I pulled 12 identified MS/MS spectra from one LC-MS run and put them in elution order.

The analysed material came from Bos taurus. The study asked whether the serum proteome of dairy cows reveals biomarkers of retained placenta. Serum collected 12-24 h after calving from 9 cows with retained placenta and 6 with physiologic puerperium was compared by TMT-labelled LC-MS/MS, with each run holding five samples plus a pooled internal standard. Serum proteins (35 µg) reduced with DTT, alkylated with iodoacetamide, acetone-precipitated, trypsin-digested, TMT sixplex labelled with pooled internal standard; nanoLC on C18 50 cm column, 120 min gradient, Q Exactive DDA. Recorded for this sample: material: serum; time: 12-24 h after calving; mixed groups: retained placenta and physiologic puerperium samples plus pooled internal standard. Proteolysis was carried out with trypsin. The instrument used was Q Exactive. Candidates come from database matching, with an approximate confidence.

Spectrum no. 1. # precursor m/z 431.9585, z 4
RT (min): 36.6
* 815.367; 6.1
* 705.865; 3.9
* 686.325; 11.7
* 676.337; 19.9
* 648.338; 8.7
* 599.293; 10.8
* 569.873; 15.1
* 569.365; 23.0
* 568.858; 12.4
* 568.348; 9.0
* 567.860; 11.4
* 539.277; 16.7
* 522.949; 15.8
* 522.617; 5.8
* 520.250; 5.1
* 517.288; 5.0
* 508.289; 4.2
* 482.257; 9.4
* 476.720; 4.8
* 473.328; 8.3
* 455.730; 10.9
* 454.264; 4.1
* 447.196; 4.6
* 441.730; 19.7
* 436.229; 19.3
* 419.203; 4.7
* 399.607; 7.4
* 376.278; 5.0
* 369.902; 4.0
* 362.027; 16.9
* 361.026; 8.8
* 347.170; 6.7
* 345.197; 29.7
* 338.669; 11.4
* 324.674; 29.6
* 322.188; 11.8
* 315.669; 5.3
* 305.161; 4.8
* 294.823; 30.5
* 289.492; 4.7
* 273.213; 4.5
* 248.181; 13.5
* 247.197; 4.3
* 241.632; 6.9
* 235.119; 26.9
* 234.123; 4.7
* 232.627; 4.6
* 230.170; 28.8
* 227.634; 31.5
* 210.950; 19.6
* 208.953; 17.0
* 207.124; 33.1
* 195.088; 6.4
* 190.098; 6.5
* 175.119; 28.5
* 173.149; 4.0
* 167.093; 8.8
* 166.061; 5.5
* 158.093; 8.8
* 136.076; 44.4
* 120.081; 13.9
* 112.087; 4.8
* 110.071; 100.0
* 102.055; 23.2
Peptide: [+229.1629]-DHGHPHESYNFR
ID confidence: 99%
Other candidates: none close
Assignments:
m/z 110.071: imm. H
m/z 136.076: imm. Y
m/z 207.124: HP-CO internal
m/z 345.197: b1
m/z 230.170: intact tag
m/z 175.119: y1
m/z 235.119: HP internal
m/z 102.055: imm. E
m/z 676.337: b4
m/z 436.229: y3
m/z 539.277: b3
m/z 120.081: imm. F
m/z 322.188: y2
m/z 686.325: y5
m/z 338.669: b4 2+
m/z 455.730: b6 2+
m/z 599.293: y4
m/z 482.257: b2
m/z 158.093: y1-NH3
m/z 167.093: HG-CO internal
m/z 648.338: a4
m/z 241.632: b2 2+
m/z 347.170: b7 3+
m/z 195.088: HG internal
m/z 815.367: y6
m/z 520.250: b7 2+
m/z 305.161: y2-NH3
m/z 112.087: imm. R-NH3
m/z 476.720: y7 2+
m/z 419.203: y3-NH3
m/z 232.627: b2-H2O 2+
m/z 454.264: a2

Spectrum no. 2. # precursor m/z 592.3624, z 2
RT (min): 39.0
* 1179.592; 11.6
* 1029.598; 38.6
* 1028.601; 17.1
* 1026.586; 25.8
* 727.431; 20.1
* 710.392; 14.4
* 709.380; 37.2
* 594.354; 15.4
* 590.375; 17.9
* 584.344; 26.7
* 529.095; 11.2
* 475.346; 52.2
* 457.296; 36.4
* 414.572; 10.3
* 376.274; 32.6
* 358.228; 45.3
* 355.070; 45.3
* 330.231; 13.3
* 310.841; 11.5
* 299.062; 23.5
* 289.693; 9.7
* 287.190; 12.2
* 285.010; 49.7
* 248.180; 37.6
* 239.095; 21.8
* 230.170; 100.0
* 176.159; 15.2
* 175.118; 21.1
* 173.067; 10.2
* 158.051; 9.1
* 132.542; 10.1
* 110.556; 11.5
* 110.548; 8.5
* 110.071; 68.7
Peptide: [+229.1629]-GAVHDVK[+229.1629]
ID confidence: 99%
Other candidates: none close
Assignments:
m/z 230.170: intact tag
m/z 110.071: imm. H
m/z 475.346: y2
m/z 358.228: b2
m/z 709.380: b5
m/z 457.296: b3
m/z 376.274: y1
m/z 727.431: y4
m/z 590.375: y3
m/z 594.354: b4
m/z 330.231: a2
m/z 287.190: b1

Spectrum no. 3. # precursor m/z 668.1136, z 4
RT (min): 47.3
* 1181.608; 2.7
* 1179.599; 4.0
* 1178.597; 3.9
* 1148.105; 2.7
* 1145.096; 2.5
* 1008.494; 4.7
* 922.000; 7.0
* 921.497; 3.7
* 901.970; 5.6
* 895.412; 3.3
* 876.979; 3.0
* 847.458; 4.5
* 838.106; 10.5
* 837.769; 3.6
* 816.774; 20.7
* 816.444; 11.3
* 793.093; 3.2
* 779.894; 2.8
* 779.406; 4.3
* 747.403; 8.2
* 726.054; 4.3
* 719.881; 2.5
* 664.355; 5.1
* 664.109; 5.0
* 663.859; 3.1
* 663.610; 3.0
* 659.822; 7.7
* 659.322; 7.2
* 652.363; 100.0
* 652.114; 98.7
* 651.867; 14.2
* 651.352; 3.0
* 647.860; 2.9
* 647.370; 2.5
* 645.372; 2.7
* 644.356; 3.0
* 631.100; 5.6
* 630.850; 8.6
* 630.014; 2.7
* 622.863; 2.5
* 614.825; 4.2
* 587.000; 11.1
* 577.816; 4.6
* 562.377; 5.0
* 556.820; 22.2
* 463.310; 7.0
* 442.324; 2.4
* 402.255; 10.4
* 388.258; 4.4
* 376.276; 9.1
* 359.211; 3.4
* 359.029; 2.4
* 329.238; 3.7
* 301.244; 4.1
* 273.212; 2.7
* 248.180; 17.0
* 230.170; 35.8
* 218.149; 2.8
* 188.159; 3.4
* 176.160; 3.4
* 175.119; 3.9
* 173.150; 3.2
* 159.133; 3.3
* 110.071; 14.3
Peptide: [+229.1629]-ESK[+229.1629]PPDSSK[+229.1629]DEC[+57.0215]M[+15.9949]VK[+229.1629]
ID confidence: 90%
Other candidates: none close
Assignments:
m/z 652.363: prec-CH4SO 4+ isotope
m/z 652.114: prec-CH4SO 4+
m/z 230.170: intact tag
m/z 556.820: b6 2+
m/z 587.000: b10 3+
m/z 402.255: b3 2+
m/z 376.276: y1
m/z 747.403: y9-CH4SO 2+
m/z 664.355: prec-NH3 4+ 2nd isotope
m/z 664.109: prec-NH3 4+ isotope
m/z 847.458: y5-CH4SO
m/z 779.406: y9 2+
m/z 359.211: b1
m/z 663.859: prec-NH3 4+
m/z 663.610: prec-H2O 4+
m/z 630.014: b11 3+

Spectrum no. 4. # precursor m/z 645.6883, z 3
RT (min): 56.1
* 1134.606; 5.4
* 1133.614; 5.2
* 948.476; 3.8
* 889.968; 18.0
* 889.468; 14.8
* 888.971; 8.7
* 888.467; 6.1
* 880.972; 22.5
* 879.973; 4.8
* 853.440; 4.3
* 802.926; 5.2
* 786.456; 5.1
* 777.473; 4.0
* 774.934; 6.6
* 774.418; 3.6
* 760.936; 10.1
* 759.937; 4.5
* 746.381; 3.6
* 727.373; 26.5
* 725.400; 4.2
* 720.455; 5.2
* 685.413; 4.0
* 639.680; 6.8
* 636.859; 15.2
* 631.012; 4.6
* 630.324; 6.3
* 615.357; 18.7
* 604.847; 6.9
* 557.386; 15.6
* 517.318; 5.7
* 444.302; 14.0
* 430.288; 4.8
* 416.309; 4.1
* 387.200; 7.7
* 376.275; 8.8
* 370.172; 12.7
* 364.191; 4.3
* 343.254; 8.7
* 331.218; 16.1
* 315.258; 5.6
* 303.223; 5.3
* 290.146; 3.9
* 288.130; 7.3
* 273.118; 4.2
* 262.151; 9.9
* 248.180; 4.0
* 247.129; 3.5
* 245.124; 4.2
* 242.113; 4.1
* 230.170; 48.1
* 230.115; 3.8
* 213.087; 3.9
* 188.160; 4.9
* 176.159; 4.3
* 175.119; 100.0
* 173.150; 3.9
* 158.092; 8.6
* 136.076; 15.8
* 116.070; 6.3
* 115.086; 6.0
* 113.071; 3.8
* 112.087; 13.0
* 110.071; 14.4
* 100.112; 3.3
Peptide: [+229.1629]-TIIYGSTSRPSGVPDR
ID confidence: 99%
Other candidates: none close
Assignments:
m/z 175.119: y1
m/z 230.170: intact tag
m/z 727.373: y7
m/z 880.972: b15 2+
m/z 331.218: b1
m/z 136.076: imm. Y
m/z 557.386: b3
m/z 444.302: b2
m/z 112.087: imm. R-NH3
m/z 370.172: y3-NH3
m/z 158.092: y1-NH3
m/z 387.200: y3
m/z 604.847: b9 2+
m/z 639.680: prec-H2O 3+
m/z 774.934: b13 2+
m/z 630.324: y6
m/z 303.223: a1
m/z 720.455: b4
m/z 802.926: y15 2+
m/z 364.191: y7 2+
m/z 273.118: y2-NH3
m/z 725.400: b12 2+
m/z 416.309: a2
m/z 242.113: PSG internal
m/z 777.473: b5
m/z 213.087: PD internal
m/z 290.146: y2
m/z 746.381: y14 2+

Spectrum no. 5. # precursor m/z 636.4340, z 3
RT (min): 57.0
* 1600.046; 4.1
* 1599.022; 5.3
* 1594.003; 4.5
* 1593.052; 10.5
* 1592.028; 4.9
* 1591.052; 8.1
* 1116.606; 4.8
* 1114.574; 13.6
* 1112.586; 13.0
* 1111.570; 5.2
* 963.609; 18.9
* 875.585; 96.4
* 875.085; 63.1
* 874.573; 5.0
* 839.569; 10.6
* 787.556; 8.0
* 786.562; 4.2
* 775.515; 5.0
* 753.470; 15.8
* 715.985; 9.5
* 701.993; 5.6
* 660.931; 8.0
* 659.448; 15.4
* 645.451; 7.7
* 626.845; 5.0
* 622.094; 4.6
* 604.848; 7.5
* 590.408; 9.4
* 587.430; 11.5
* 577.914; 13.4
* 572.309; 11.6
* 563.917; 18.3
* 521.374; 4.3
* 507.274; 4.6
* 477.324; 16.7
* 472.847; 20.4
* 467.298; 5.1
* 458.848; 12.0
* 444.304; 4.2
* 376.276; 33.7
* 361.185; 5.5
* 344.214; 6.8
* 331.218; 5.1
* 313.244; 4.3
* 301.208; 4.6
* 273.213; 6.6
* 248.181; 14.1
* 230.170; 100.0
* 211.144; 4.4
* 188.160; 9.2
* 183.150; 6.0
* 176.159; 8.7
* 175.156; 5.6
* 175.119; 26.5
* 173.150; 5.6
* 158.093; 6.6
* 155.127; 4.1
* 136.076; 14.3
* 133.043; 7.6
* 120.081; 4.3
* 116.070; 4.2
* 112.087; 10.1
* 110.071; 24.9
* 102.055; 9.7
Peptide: [+229.1629]-K[+229.1629]K[+229.1629]PIYITK[+229.1629]
ID confidence: 99%
Other candidates: none close
Assignments:
m/z 230.170: intact tag
m/z 376.276: y1
m/z 472.847: b2 2+
m/z 963.609: y6
m/z 477.324: y2
m/z 753.470: y4
m/z 659.448: b5 2+
m/z 136.076: imm. Y
m/z 577.914: b4 2+
m/z 587.430: b1
m/z 715.985: b6 2+
m/z 590.408: y3
m/z 660.931: y7 2+
m/z 521.374: b3 2+

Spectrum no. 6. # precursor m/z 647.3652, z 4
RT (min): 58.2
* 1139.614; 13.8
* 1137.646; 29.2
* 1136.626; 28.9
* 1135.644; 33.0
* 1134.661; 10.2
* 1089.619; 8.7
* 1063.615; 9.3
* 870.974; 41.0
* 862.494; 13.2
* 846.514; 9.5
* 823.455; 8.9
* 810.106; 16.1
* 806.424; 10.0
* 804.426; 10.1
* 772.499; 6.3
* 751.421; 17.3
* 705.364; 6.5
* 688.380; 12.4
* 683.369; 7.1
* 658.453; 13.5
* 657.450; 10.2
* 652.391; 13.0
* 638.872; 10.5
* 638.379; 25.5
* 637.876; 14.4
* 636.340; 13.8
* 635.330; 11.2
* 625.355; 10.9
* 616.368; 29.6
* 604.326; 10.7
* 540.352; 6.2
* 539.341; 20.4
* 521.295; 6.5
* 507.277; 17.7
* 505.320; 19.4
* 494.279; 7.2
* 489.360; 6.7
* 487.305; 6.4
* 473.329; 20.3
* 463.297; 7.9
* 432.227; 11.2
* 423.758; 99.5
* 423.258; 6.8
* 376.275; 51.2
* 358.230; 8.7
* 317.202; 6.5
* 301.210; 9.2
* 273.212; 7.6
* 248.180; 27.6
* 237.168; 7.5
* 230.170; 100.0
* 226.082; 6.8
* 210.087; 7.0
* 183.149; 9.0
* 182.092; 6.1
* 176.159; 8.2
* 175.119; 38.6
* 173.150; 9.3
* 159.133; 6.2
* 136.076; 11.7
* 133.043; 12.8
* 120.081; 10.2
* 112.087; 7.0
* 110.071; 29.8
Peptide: [+229.1629]-SGK[+229.1629]DPNHFRPAGLPDK[+229.1629]Y
ID confidence: 90%
Other candidates: none close
Assignments:
m/z 230.170: intact tag
m/z 423.758: b4 2+
m/z 870.974: y13 2+
m/z 1135.644: y16 2+
m/z 110.071: imm. H
m/z 539.341: y2
m/z 751.421: y4
m/z 688.380: y10-NH3 2+
m/z 136.076: imm. Y
m/z 120.081: imm. F
m/z 846.514: b4
m/z 1089.619: y8
m/z 683.369: b15 3+
m/z 112.087: imm. R-NH3
m/z 317.202: b1

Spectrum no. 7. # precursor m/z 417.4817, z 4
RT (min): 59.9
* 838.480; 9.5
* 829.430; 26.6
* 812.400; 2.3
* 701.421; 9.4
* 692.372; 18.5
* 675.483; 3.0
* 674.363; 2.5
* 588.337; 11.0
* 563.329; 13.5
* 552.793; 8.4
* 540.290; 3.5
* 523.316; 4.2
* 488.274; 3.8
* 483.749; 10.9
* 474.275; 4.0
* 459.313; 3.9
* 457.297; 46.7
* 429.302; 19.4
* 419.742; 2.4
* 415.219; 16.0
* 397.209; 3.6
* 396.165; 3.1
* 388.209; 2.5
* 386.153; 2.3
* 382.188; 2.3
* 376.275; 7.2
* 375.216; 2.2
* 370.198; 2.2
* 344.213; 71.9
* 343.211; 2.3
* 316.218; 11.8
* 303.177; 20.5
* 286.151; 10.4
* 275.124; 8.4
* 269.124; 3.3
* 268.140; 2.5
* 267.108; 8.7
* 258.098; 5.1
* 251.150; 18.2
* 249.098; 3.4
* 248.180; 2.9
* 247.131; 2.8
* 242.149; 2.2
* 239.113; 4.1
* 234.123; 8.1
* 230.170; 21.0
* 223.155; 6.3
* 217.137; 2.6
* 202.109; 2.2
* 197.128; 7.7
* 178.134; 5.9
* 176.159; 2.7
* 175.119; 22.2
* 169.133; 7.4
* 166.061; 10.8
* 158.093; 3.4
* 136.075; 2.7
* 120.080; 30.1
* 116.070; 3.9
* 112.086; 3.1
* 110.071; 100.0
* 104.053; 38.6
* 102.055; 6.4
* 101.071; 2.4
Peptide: [+229.1629]-NLMLHHEFLQR
ID confidence: 99%
Other candidates: none close
Assignments:
m/z 110.071: imm. H
m/z 344.213: b1
m/z 457.297: b2
m/z 104.053: imm. M
m/z 120.080: imm. F
m/z 829.430: y6
m/z 175.119: y1
m/z 230.170: intact tag
m/z 303.177: y2
m/z 429.302: a2
m/z 692.372: y5
m/z 251.150: LH internal
m/z 415.219: y6 2+
m/z 563.329: y4
m/z 316.218: a1
m/z 588.337: b3
m/z 483.749: y7 2+
m/z 286.151: y2-NH3
m/z 838.480: b5
m/z 701.421: b4
m/z 267.108: HE internal
m/z 275.124: HH internal
m/z 552.793: b7 2+
m/z 102.055: imm. E
m/z 223.155: LH-CO internal
m/z 239.113: HE-CO internal
m/z 488.274: b6 2+
m/z 540.290: y8 2+
m/z 158.093: y1-NH3
m/z 249.098: HE-H2O internal
m/z 112.086: imm. R-NH3
m/z 247.131: HH-CO internal
m/z 388.209: LHH internal
m/z 674.363: y5-H2O
m/z 419.742: b5 2+
m/z 101.071: imm. Q
m/z 382.188: MLH internal
m/z 812.400: y6-NH3
m/z 242.149: LQ internal

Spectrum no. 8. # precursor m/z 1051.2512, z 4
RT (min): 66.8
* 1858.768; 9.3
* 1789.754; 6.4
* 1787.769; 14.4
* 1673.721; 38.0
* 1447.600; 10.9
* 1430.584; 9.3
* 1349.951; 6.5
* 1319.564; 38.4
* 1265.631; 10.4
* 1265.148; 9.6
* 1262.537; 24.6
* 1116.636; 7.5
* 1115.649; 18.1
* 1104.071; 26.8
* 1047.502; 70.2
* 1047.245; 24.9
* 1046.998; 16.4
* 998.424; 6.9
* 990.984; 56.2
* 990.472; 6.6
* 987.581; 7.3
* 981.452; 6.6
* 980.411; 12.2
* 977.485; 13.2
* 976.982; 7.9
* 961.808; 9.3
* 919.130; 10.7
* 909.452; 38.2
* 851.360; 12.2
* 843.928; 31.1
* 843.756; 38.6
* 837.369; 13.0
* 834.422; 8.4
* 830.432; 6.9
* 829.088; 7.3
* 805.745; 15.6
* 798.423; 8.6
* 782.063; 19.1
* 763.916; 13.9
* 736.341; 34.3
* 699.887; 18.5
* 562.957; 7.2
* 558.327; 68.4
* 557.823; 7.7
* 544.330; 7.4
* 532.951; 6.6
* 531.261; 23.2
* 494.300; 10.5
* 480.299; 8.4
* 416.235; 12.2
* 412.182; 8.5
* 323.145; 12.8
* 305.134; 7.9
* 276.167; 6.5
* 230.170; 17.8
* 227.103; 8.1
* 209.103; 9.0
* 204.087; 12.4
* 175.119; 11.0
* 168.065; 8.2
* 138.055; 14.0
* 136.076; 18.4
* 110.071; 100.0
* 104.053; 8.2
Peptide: [+229.1629]-ADDK[+229.1629]VQPGEQC[+57.0215]MYILHANPEQGPGQEDSNC[+57.0215]VTR
ID confidence: 99%
Other candidates: none close
Assignments:
m/z 110.071: imm. H
m/z 1047.502: prec-NH3 4+ 2nd isotope
m/z 558.327: b6 2+
m/z 990.984: b13 2+
m/z 843.756: b18 3+
m/z 1319.564: y12
m/z 909.452: b12 2+
m/z 1673.721: y15
m/z 736.341: y6
m/z 843.928: b11 2+
m/z 1104.071: b15 2+
m/z 1047.245: prec-NH3 4+ isotope
m/z 1262.537: y11
m/z 531.261: b3
m/z 782.063: b16 3+
m/z 699.887: b9 2+
m/z 136.076: imm. Y
m/z 1115.649: b6
m/z 230.170: intact tag
m/z 1046.998: prec-NH3 4+
m/z 805.745: b17 3+
m/z 1787.769: y16
m/z 763.916: b10 2+
m/z 837.369: y15 2+
m/z 323.145: HAN internal
m/z 851.360: y7
m/z 416.235: b2
m/z 980.411: y8
m/z 175.119: y1
m/z 1447.600: y13
m/z 919.130: b20 3+
m/z 494.300: b5 2+
m/z 1265.148: b18 2+
m/z 1430.584: y13-NH3
m/z 1858.768: y17
m/z 961.808: b21 3+
m/z 209.103: HA internal
m/z 412.182: QPGE internal
m/z 104.053: imm. M
m/z 227.103: PE internal
m/z 987.581: b5
m/z 998.424: y18 2+
m/z 276.167: y2

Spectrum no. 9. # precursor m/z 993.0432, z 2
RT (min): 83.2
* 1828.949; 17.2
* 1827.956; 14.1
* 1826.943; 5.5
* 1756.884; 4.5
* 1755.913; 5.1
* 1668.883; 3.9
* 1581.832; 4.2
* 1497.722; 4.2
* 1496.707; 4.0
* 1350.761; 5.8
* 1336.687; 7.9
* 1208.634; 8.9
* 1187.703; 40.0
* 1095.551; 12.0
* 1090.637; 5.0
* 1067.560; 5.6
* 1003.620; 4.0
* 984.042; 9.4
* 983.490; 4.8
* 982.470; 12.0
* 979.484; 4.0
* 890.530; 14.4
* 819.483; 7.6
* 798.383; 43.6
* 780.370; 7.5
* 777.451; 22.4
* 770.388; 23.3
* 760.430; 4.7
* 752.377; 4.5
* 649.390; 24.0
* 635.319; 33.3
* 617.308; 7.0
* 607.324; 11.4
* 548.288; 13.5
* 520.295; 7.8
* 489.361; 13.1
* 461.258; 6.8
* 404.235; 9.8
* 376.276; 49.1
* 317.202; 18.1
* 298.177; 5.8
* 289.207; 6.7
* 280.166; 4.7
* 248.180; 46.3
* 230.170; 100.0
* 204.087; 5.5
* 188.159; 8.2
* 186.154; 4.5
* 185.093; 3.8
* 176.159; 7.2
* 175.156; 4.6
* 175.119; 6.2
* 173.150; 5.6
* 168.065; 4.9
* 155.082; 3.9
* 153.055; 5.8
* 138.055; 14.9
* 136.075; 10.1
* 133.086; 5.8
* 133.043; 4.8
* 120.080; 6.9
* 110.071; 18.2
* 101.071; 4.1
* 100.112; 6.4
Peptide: [+229.1629]-SSGSSYPSLLQC[+57.0215]LK[+229.1629]
ID confidence: 99%
Other candidates: none close
Assignments:
m/z 230.170: intact tag
m/z 376.276: y1
m/z 798.383: b6
m/z 1187.703: y8
m/z 635.319: b5
m/z 649.390: y3
m/z 770.388: a6
m/z 777.451: y4
m/z 317.202: b1
m/z 890.530: y5
m/z 548.288: b4
m/z 489.361: y2
m/z 1095.551: b9
m/z 982.470: b8
m/z 607.324: a5
m/z 136.075: imm. Y
m/z 404.235: b2
m/z 984.042: prec-H2O 2+
m/z 1208.634: b10
m/z 1336.687: b11
m/z 520.295: a4
m/z 780.370: b6-H2O
m/z 617.308: b5-H2O
m/z 461.258: b3
m/z 289.207: a1
m/z 298.177: PSL internal
m/z 1350.761: y9
m/z 1067.560: a9
m/z 1090.637: y7
m/z 133.043: imm. C(cam)
m/z 280.166: PSL-H2O internal
m/z 760.430: y4-NH3
m/z 1581.832: y12
m/z 101.071: imm. Q
m/z 1003.620: y6
m/z 1668.883: y13
m/z 185.093: PS internal

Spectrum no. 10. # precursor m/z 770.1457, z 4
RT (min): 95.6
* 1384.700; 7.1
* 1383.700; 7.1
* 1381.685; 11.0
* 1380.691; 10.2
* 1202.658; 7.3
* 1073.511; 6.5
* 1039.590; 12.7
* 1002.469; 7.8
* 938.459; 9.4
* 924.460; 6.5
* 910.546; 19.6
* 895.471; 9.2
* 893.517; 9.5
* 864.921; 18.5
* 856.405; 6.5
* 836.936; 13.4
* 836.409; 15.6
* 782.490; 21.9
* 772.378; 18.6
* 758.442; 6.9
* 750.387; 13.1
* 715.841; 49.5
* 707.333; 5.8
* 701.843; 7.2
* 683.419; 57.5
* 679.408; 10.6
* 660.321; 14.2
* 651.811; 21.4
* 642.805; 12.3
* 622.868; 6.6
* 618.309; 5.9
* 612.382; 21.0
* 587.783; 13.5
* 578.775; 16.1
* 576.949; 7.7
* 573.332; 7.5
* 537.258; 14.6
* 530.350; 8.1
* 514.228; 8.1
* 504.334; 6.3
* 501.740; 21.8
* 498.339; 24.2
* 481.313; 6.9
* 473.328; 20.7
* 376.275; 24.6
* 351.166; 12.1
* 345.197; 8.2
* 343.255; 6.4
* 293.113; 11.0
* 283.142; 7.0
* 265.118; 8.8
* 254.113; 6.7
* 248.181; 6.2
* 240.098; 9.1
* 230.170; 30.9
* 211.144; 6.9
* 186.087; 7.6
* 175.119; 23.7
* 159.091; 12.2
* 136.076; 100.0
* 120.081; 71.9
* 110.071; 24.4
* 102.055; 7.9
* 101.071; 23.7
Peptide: [+229.1629]-IYEDHDATQQLQGFYEQVANPLLR
ID confidence: 99%
Other candidates: none close
Assignments:
m/z 136.076: imm. Y
m/z 120.081: imm. F
m/z 683.419: y6
m/z 715.841: b10 2+
m/z 230.170: intact tag
m/z 110.071: imm. H
m/z 498.339: y4
m/z 101.071: imm. Q
m/z 175.119: y1
m/z 782.490: y7
m/z 501.740: b6 2+
m/z 651.811: b9 2+
m/z 612.382: y5
m/z 910.546: y8
m/z 772.378: b11 2+
m/z 864.921: b13 2+
m/z 578.775: b8-H2O 2+
m/z 836.409: b12 2+
m/z 537.258: b7 2+
m/z 587.783: b8 2+
m/z 750.387: b4
m/z 1039.590: y9
m/z 642.805: b9-H2O 2+
m/z 293.113: YE internal
m/z 893.517: y8-NH3
m/z 938.459: b14 2+
m/z 265.118: YE-CO internal
m/z 102.055: imm. E
m/z 1002.469: b6
m/z 186.087: QG internal
m/z 1202.658: y10
m/z 283.142: ANP internal
m/z 211.144: PL internal
m/z 481.313: y4-NH3
m/z 856.405: b13-NH3 2+
m/z 1073.511: b7
m/z 343.255: b1
m/z 707.333: b10-NH3 2+

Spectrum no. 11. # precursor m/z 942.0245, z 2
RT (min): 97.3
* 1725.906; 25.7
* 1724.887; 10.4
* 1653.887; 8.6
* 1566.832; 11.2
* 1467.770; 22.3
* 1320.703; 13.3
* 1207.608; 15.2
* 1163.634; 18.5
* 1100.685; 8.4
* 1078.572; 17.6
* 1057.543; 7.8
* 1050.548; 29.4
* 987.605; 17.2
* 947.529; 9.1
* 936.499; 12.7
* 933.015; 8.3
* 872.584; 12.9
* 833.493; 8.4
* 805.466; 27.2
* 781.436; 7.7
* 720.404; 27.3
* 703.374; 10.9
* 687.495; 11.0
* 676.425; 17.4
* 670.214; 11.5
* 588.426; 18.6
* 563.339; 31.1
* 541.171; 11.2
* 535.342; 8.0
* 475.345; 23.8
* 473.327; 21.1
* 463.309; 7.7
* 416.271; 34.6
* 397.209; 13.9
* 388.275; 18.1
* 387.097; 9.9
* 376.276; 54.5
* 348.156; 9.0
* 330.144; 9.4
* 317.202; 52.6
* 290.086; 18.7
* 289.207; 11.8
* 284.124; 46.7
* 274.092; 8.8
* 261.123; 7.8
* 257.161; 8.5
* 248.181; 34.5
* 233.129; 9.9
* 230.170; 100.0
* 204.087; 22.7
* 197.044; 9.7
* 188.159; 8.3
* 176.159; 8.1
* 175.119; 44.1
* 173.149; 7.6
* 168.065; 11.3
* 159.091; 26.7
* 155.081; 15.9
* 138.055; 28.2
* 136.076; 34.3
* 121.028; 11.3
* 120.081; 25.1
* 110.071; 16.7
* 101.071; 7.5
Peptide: [+229.1629]-SVFLEMNIPYSVVR
ID confidence: 90%
Other candidates: none close
Assignments:
m/z 230.170: intact tag
m/z 317.202: b1
m/z 175.119: y1
m/z 416.271: b2
m/z 136.076: imm. Y
m/z 563.339: b3
m/z 1050.548: b7
m/z 720.404: y6
m/z 805.466: b5
m/z 120.081: imm. F
m/z 1467.770: y12
m/z 1163.634: b8
m/z 388.275: a2
m/z 1078.572: y9
m/z 676.425: b4
m/z 1207.608: y10
m/z 1320.703: y11
m/z 936.499: b6
m/z 289.207: a1
m/z 1566.832: y13
m/z 703.374: y6-NH3
m/z 233.129: PY-CO internal
m/z 330.144: PYS-H2O internal
m/z 947.529: y8
m/z 348.156: PYS internal
m/z 257.161: y2-NH3
m/z 833.493: y7
m/z 933.015: prec-H2O 2+
m/z 535.342: a3
m/z 261.123: PY internal

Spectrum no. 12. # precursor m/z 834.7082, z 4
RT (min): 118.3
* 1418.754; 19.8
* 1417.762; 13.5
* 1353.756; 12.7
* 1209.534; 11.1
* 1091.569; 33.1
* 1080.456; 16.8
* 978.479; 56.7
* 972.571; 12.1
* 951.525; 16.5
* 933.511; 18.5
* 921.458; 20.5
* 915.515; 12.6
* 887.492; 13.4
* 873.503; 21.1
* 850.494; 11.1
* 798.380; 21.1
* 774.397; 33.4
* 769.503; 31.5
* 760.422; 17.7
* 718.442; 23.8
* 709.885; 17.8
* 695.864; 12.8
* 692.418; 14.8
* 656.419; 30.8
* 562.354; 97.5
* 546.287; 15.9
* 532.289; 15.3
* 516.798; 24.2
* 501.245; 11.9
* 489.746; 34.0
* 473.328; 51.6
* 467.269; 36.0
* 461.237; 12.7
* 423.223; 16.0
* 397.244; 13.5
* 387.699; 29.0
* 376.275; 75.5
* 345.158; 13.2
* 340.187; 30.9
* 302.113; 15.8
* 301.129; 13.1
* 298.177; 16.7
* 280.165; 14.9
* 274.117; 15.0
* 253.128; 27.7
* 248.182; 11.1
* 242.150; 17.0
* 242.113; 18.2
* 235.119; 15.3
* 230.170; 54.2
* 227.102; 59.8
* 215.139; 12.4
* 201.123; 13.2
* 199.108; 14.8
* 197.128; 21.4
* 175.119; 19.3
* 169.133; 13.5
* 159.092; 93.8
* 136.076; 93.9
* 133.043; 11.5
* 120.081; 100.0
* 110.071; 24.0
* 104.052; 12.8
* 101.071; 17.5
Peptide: [+229.1629]-SSQNQFGILTLSWNIPELVNM[+15.9949]GVWK[+229.1629]
ID confidence: 90%
Other candidates: none close
Assignments:
m/z 120.081: imm. F
m/z 562.354: y2
m/z 159.092: imm. W
m/z 376.275: y1
m/z 978.479: b7
m/z 230.170: intact tag
m/z 774.397: b5
m/z 1091.569: b8
m/z 340.187: IPE internal
m/z 718.442: y4
m/z 921.458: b6
m/z 1418.754: y10 isotope
m/z 101.071: imm. Q
m/z 532.289: b3
m/z 1417.762: y10
m/z 104.052: imm. M
m/z 915.515: y6-CH4SO
m/z 501.245: LSWN internal